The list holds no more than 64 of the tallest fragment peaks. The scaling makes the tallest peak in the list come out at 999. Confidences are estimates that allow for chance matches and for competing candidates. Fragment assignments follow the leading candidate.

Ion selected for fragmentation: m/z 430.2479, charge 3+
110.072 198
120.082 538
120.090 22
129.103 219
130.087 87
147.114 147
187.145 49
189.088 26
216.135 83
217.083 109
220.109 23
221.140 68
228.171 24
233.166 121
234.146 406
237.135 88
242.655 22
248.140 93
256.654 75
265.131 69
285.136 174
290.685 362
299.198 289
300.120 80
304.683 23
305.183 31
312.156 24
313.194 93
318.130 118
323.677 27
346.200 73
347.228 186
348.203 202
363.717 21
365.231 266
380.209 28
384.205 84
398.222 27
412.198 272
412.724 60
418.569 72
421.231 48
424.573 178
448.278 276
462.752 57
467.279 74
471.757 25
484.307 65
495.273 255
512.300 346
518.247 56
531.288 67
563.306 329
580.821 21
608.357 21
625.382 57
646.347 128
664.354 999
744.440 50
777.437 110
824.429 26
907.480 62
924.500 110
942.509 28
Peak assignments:
- y1, 147.114
- y2, 234.146
- y3, 347.228
- y4, 448.278
- y5, 563.306
- y6, 664.354
- y7, 777.437
- y8, 924.500
- y8^2, 462.752
- y9^2, 531.288
- y10^2, 580.821
- b2, 228.171
- b3, 365.231
- b4, 512.300
- b4^2, 256.654
- b5, 625.382
- b5^2, 313.194
- b6^2, 363.717
- b7^2, 421.231
- b8, 942.509
- b8^2, 471.757
- y1-18, 129.103
- y1-17, 130.087
- y2-18, 216.135
- y6-18, 646.347
- y6-18^2, 323.677
- y8-17, 907.480
- b3-17, 348.203
- b4-17, 495.273
- b4-17^2, 248.140
- b5-17, 608.357
- b5-17^2, 304.683
- b7-17, 824.429
- b7-17^2, 412.724
- a4, 484.307
- parent-17^3, 424.573
- int TD-28, 189.088
- int TD, 217.083
- int VH, 237.135
- int HF, 285.136
- int TDT-18, 300.120
- int TDT, 318.130
- int VHF, 384.205
- int HFI, 398.222
- immonium H, 110.072
- immonium F, 120.082
Leading candidate: KVHFITDTLSK, probability 99%
Modified residues: none; Theoretical neutral mass: 1287.7187 Da; Cleavages seen: 10 of 10; Source protein: DNA polymerase beta (POLB, P06746); Location: 220-230; Species: Homo sapiens; Neutral mass: 1287.722 Da

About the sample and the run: The sample is from Homo sapiens. These are HCD spectra.